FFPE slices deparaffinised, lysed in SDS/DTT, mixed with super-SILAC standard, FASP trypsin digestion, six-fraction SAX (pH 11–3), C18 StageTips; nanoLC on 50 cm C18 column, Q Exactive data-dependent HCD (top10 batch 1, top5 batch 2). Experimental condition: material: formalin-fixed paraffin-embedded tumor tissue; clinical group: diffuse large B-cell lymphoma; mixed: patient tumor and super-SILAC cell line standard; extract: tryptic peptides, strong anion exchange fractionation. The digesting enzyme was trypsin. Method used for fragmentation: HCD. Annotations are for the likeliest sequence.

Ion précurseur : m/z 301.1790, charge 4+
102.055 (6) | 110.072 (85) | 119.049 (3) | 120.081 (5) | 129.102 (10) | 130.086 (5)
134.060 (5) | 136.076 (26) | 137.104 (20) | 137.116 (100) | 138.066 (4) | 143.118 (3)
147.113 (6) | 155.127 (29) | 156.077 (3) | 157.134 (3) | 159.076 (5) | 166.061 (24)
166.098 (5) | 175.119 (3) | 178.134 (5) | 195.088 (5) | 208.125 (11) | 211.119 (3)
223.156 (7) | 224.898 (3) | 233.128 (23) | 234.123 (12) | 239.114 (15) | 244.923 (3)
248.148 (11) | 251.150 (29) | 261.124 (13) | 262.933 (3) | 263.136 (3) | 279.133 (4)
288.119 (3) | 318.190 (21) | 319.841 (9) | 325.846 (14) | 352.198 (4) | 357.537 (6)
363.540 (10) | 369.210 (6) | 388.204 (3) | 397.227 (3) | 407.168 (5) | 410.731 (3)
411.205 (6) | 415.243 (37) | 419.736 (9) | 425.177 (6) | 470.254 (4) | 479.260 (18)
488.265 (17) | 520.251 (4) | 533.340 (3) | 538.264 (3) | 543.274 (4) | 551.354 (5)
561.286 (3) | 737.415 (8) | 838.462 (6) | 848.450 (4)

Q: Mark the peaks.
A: 147.113: y1 +K; 551.354: y4 +KLY; 737.415: y6 +GE; 369.210: y6++; 838.462: y7 +T; 419.736: y7++; 488.265: y8++ +H; 325.846: y8+++; 363.540: y9+++ +I; 129.102: y1-H2O; 130.086: y1-NH3; 533.340: y4-H2O; 410.731: y7-H2O++; 479.260: y8-H2O++; 288.119: int. TGE; 352.198: int. IHT; 425.177: int. HTGE; 102.055: immonium E; 110.072: immonium H; 136.076: immonium Y

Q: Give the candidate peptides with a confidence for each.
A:
1. IIHTGEKLYK (confidence 99%)

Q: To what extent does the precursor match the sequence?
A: The expected m/z is 301.1789, making the error +0.2 ppm.

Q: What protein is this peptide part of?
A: Zinc finger protein 708 (ZNF708, P17019), residues 244 to 253 (not unique: other genes encoding it, 3).

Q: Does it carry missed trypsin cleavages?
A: 1, located after K7.